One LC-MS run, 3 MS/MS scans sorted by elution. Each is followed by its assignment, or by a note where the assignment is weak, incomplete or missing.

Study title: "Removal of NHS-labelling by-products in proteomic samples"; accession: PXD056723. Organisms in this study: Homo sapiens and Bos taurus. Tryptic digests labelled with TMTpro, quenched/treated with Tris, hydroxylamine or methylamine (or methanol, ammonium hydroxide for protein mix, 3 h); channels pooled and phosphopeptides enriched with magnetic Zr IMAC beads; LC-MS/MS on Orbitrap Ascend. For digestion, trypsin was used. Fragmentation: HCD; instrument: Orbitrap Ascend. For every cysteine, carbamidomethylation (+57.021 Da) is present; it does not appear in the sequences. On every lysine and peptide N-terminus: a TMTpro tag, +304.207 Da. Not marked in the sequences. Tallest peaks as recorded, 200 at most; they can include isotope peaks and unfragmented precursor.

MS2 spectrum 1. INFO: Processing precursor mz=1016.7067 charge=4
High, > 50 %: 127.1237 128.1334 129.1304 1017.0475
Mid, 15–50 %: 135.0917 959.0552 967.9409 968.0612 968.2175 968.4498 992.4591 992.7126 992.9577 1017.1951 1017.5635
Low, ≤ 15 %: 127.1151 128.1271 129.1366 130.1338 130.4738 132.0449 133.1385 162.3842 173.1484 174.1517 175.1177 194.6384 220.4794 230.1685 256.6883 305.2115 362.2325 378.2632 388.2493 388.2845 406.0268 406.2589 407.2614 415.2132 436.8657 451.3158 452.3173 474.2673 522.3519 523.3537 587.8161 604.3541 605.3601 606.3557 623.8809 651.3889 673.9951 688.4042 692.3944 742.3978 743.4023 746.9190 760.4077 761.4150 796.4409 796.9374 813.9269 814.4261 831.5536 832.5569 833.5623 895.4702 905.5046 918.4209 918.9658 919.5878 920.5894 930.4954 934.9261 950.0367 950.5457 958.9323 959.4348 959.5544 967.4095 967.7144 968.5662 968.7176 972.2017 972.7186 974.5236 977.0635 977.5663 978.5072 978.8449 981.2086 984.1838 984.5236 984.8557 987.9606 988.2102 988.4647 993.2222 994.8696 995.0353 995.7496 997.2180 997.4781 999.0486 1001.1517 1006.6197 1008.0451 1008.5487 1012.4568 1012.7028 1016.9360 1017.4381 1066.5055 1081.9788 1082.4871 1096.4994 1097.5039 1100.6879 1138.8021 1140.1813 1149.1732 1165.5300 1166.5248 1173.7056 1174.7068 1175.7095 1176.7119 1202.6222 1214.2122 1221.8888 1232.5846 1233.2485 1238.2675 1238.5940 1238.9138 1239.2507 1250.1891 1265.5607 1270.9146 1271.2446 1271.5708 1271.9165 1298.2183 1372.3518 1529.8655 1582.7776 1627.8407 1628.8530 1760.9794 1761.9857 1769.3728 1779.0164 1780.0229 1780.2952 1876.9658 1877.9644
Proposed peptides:
- GLMAGGRPEGQYS[+79.9663]EDEDT[+79.9663]DTDEYKEAK (low)
- GLMAGGRPEGQY[+79.9663]SEDEDT[+79.9663]DTDEYKEAK (very low)
- GLMAGGRPEGQYS[+79.9663]EDEDTDT[+79.9663]DEYKEAK (very low)
- GLMAGGRPEGQY[+79.9663]S[+79.9663]EDEDTDTDEYKEAK (very low)
Positional isomers that this scan does not fully resolve.
Ions assigned under the best match:
- 451.3158: y1
- 522.3519: y2
- 651.3889: y3
- 623.8809: y5²⁺
- 688.4042: y6²⁺
- 796.4409: y8²⁺
- 1066.5055: y12²⁺
- 362.2325: b1
- 606.3557: b3
- 474.2673: b7²⁺
- 895.4702: y10-H3PO4²⁺
- 930.4954: b7-NH3
- 1012.4568: precursor-NH3⁴⁺
- 305.2115: intact tag
- 127.1237: tag reporter
- 128.1271: tag reporter
- 128.1334: tag reporter
- 129.1304: tag reporter
- 129.1366: tag reporter
- 130.1338: tag reporter
- 133.1385: tag reporter
- 452.3173: y1+i
- 523.3537: y2+i
- 796.9374: y8²⁺+i
- 1012.7028: precursor-NH3⁴⁺+i

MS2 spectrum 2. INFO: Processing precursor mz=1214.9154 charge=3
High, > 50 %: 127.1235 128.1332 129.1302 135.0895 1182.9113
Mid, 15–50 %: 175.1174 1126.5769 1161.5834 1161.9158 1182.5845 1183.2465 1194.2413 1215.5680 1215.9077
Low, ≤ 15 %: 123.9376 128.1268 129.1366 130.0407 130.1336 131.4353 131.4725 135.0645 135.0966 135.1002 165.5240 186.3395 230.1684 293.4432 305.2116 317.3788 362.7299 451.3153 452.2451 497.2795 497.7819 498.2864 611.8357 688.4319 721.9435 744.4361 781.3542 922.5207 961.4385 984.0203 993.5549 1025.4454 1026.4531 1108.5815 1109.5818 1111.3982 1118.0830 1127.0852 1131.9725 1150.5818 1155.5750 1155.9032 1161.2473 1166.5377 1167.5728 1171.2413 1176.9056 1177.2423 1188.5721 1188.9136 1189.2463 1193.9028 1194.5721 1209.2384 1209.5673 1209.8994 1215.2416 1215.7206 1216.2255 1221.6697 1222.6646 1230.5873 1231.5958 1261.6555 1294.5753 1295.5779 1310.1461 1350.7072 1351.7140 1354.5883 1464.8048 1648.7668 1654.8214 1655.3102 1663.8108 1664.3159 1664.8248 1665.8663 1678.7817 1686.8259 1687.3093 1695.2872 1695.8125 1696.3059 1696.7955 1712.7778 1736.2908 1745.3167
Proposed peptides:
- M[+15.9949]TNNEDSLS[+79.9663]PTSSTLSNLELDAAEKDR (low)
- M[+15.9949]TNNEDS[+79.9663]LSPTSSTLSNLELDAAEKDR (very low)
- M[+15.9949]TNNEDSLSPTSSTLS[+79.9663]NLELDAAEKDR (very low)
- M[+15.9949]TNNEDSLSPTSS[+79.9663]TLSNLELDAAEKDR (very low)
Positional isomers that this scan does not fully resolve.
Ions assigned under the best match:
- 175.1174: y1
- 922.5207: y5
- 993.5549: y6
- 497.2795: y6²⁺
- 1108.5815: y7
- 1221.6697: y8
- 1350.7072: y9
- 452.2451: b1
- 1025.4454: b6
- 1294.5753: b9-H3PO4
- 1209.2384: precursor-NH3³⁺
- 305.2116: intact tag
- 127.1235: tag reporter
- 128.1268: tag reporter
- 128.1332: tag reporter
- 129.1302: tag reporter
- 129.1366: tag reporter
- 130.1336: tag reporter
- 497.7819: y6²⁺+i
- 498.2864: y6²⁺+2i
- 1026.4531: b6+i
- 1209.5673: precursor-NH3³⁺+i
- 1209.8994: precursor-NH3³⁺+2i
- 1222.6646: y8+i
- 1295.5779: b9-H3PO4+i
- 1351.7140: y9+i

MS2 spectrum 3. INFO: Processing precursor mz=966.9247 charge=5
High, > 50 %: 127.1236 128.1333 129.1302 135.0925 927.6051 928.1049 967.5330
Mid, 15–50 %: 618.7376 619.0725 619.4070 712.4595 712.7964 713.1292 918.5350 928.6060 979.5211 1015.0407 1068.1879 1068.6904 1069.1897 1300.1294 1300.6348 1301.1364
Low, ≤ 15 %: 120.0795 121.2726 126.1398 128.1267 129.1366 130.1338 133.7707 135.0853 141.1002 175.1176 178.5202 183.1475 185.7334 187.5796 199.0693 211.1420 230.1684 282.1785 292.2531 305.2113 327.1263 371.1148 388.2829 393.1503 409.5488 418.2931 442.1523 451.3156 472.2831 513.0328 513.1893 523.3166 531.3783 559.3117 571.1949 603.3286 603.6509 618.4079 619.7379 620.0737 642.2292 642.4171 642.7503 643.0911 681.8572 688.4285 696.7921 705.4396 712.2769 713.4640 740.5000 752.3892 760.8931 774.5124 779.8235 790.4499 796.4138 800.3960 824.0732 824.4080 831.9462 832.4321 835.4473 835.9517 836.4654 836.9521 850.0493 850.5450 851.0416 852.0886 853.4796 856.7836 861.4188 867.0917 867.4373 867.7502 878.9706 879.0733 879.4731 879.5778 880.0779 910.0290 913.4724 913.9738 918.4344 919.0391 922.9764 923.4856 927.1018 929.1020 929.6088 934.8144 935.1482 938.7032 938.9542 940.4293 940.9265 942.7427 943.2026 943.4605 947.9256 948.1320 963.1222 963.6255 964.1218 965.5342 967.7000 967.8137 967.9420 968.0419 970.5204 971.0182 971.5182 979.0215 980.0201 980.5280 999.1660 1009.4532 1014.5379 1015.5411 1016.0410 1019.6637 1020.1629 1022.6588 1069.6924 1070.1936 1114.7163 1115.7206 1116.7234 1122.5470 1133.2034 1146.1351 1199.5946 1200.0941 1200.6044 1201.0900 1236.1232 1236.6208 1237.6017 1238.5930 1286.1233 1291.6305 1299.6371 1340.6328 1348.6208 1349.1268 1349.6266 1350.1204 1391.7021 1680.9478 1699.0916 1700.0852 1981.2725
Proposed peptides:
- ILSSMGNDDKSSIAGS[+79.9663]EDAEPLAPPIKPIKPVTR (medium)
- ILSSMGNDDKSS[+79.9663]IAGSEDAEPLAPPIKPIKPVTR (very low)
- ILSSMGNDDKS[+79.9663]SIAGSEDAEPLAPPIKPIKPVTR (very low)
Positional isomers that this scan does not fully resolve.
Ions assigned under the best match:
- 175.1176: y1
- 472.2831: y4
- 1114.7163: y7
- 879.0733: y10²⁺
- 927.6051: y11²⁺
- 618.7376: y11³⁺
- 963.1222: y12²⁺
- 642.4171: y12³⁺
- 1019.6637: y13²⁺
- 1068.1879: y14²⁺
- 712.4595: y14³⁺
- 418.2931: b1
- 531.3783: b2
- 618.4079: b3
- 705.4396: b4
- 1237.6017: b9
- 835.4473: b10²⁺
- 878.9706: b11²⁺
- 979.0215: b13²⁺
- 1014.5379: b14²⁺
- 1348.6208: b20²⁺
- 913.4724: b12-H2O²⁺
- 1199.5946: b18-H3PO4²⁺
- 1299.6371: b20-H3PO4²⁺
- 282.1785: int. PLA
- 305.2113: intact tag
- 127.1236: tag reporter
- 128.1267: tag reporter
- 128.1333: tag reporter
- 129.1302: tag reporter
- 129.1366: tag reporter
- 130.1338: tag reporter
- 619.0725: y11³⁺+i
- 619.4070: y11³⁺+2i
- 619.7379: y11³⁺+3i
- 712.7964: y14³⁺+i
- 713.1292: y14³⁺+2i
- 713.4640: y14³⁺+3i
- 835.9517: b10²⁺+i
- 879.4731: b11²⁺+i
- 879.5778: y10²⁺+i
- 880.0779: y10²⁺+2i
- 913.9738: b12-H2O²⁺+i
- 928.1049: y11²⁺+i
- 928.6060: y11²⁺+2i
- 929.1020: y11²⁺+3i
- 963.6255: y12²⁺+i
- 964.1218: y12²⁺+2i
- 979.5211: b13²⁺+i
- 980.0201: b13²⁺+2i
- 980.5280: b13²⁺+3i
- 1015.0407: b14²⁺+i
- 1015.5411: b14²⁺+2i
- 1016.0410: b14²⁺+3i
- 1020.1629: y13²⁺+i
- 1068.6904: y14²⁺+i
- 1069.1897: y14²⁺+2i
- 1069.6924: y14²⁺+3i
- 1115.7206: y7+i
- 1116.7234: y7+2i
- 1200.0941: b18-H3PO4²⁺+i
- 1200.6044: b18-H3PO4²⁺+2i
- 1300.1294: b20-H3PO4²⁺+i
- 1300.6348: b20-H3PO4²⁺+2i
- 1301.1364: b20-H3PO4²⁺+3i
- 1349.1268: b20²⁺+i
- 1349.6266: b20²⁺+2i
- 1350.1204: b20²⁺+3i